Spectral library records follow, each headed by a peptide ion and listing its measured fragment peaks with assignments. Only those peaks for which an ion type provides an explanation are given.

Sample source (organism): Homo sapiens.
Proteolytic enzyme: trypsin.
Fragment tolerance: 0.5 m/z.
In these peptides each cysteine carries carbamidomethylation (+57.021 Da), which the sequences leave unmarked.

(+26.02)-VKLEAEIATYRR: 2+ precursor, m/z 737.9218
1301.7  58 <b_11 isotope>
1300.7  85 <b_11>
1126.6  20 <b_10-H2O>
980.5  31 <y_8 isotope>
979.4  57 <y_8>
962.5  39 <y_8-NH3>
891.4  25 <y_7-NH3>
780.5  31 <y_6 isotope>
779.4  59 <y_6>
728.8  100 <precursor-H2O++>
675.5  44 <y_11++>
611.6  46 <y_10++>
595.3  23 <y_4>
578.3  24 <y_4-NH3>
567.4  30 <b_5>
496.3  36 <b_4>
490.4  98 <y_8++>
P(correct): 85%